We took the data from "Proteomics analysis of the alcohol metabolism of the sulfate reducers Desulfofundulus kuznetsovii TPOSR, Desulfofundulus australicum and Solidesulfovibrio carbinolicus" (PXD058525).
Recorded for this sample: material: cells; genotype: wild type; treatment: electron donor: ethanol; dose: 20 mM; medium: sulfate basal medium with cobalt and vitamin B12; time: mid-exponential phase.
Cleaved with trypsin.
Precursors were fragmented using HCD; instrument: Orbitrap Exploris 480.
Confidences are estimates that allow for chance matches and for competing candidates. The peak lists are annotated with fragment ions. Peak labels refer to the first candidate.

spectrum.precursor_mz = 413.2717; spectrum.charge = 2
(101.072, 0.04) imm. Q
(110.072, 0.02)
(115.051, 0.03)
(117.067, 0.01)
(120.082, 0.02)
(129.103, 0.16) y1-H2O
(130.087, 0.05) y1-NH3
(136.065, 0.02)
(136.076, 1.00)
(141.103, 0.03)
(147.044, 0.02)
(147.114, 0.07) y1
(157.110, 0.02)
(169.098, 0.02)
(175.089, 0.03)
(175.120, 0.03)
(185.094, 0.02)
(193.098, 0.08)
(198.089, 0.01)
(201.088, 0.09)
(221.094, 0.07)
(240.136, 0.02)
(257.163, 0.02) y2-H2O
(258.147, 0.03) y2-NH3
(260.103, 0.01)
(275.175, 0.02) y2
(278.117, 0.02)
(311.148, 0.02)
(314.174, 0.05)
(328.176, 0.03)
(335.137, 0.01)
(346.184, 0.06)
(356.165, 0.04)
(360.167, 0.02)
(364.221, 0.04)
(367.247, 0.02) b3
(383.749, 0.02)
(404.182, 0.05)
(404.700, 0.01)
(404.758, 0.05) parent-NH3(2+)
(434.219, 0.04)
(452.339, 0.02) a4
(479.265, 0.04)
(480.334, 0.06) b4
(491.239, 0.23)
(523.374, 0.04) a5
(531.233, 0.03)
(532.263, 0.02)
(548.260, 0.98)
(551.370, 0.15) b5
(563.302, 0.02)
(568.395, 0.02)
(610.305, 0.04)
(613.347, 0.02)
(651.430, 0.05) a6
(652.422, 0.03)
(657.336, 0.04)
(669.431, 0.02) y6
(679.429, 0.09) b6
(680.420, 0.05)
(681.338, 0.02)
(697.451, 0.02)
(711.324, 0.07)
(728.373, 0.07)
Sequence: RPILAQK (moderate)